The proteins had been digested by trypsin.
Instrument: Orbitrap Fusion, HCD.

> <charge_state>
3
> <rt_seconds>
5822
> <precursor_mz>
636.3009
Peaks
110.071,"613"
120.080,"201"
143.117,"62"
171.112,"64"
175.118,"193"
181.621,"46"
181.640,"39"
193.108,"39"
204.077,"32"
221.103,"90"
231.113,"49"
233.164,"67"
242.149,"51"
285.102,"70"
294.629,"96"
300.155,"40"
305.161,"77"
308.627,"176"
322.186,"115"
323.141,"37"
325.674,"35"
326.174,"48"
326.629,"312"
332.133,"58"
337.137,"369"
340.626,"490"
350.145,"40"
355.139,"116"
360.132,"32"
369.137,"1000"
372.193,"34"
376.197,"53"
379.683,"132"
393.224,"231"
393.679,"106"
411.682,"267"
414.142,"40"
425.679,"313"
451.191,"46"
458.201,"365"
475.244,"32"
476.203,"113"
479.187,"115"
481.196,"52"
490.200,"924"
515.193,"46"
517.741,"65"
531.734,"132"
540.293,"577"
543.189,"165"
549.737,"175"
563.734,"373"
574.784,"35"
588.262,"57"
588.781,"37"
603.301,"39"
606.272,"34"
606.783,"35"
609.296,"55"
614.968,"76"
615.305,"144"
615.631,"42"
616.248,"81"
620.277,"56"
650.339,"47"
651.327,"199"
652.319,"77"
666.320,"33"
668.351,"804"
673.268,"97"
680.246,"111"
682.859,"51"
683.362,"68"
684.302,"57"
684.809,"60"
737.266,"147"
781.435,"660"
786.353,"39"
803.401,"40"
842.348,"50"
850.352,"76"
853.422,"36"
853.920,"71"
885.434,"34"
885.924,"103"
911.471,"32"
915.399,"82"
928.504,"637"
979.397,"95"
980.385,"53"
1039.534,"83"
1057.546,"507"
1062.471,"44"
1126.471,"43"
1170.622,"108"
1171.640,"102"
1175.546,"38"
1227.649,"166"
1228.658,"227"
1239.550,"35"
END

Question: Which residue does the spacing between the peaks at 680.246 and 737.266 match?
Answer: With a residue mass of 57.021, glycine (G) matches the gap of 57.020.

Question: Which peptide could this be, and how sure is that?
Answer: HM[Oxidation]EEHGLEFLQFAFR
Probability: 0.99
Other possibilities: none

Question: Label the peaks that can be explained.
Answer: b6 2+ 369.137, b8 2+ 490.200, y5 668.351, y6 781.435, y7 928.504, imm H 110.071, y4 540.293, y8 1057.546, b5 2+ 340.626, b9 2+ 563.734, b7 2+ 425.679, y3 393.224, y10 M+1 1228.658, imm F 120.080, y5-NH3 651.327, y1 175.118, y10 1227.649, b4 543.189, b6 737.266, precursor-CH4SO 3+ M+1 615.305, b4-CH4SO 479.187, y2 322.186, b5 680.246, y9 1170.622, b6-CH4SO 673.268, b8 979.397, b2-CH4SO 221.103, y8-H2O 1039.534, b8-CH4SO 915.399, b5-CH4SO 616.248, y2-NH3 305.161, precursor-CH4SO 3+ 614.968, b7 850.352, b2 285.102, y11 2+ M+1 683.362, internal GL 171.112, internal GL-CO 143.117, b11 2+ M+1 684.809, b11 2+ 684.302, b10 2+ 620.277, y3-NH3 376.197, b8-H2O 2+ 481.196, internal LQ 242.149, y11 2+ 682.859, a4 515.193, b9-CH4SO 1062.471, b9 1126.471, internal GLE 300.155, b3-CH4SO 350.145, b3 414.142, b7-CH4SO 786.353, b10-CH4SO 1175.546, b10 1239.550, y7-NH3 911.471, b6-H2O 2+ 360.132

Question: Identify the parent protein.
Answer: (thale cress) hypothetical protein (At2g30710, A0A178VNP5), residues 330 to 344.

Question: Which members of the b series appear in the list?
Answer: b2, b3, b4, b5, b6, b7, b8, b9, b10 and b11.

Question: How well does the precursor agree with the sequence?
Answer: m/z calculated: 636.3017. Resulting error: -1.2 ppm.